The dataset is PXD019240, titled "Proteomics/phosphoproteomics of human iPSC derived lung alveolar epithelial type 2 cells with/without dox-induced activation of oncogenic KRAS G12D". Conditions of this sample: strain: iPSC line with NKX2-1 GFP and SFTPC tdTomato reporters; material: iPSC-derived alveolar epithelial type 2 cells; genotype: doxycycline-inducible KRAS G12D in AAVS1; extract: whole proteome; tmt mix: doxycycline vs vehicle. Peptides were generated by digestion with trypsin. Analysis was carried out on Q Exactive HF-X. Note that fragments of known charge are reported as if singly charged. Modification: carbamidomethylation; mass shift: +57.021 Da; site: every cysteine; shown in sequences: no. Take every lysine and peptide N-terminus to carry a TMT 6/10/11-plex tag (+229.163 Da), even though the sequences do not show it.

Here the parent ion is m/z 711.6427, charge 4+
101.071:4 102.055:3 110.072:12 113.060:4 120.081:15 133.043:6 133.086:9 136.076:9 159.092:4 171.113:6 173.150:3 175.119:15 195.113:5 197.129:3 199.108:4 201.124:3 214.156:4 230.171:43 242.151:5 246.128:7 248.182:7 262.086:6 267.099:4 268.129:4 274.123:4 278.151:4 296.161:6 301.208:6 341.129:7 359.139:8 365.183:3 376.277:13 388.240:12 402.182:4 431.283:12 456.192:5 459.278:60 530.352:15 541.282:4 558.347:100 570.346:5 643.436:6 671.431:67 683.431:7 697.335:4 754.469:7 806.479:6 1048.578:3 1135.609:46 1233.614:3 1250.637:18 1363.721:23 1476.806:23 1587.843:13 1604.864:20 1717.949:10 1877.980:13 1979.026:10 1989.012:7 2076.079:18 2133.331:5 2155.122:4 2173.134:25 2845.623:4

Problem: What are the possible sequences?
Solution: ASAVLPPTCIQLLDSSNWKER - 99%

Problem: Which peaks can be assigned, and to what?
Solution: 101.071 Imm-Q, 102.055 Imm-E, 133.043 Imm-C(cam), 159.092 Imm-W, 171.113 internal AV, 175.119 y1+, 195.113 internal PP, 199.108 internal PT, 214.156 internal IQ-CO, 230.171 whole tag, 242.151 internal IQ, 246.128 internal CI-CO, 262.086 internal TC, 274.123 internal CI, 278.151 internal PPT-H2O, 296.161 internal PPT, 301.208 b1+, 341.129 internal PTC-H2O, 359.139 internal PTC, 388.240 b2+, 402.182 internal CIQ, 431.283 a3+, 456.192 internal PPTC, 459.278 b3+, 530.352 a4+, 558.347 b4+, 643.436 a5+, 671.431 b5+, 697.335 internal PPTCIQ, 1048.578 y6+, 1135.609 y7+, 1233.614 y8-NH3+, 1250.637 y8+, 1363.721 y9+, 1476.806 y10+, 1587.843 y11-NH3+, 1604.864 y11+, 1717.949 y12+, 1877.980 y13+, 1979.026 y14+, 2076.079 y15+, 2155.122 y16-H2O+, 2173.134 y16+

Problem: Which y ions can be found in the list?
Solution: y1, y6, y7, y8, y9, y10, y11, y12, y13, y14, y15 and y16.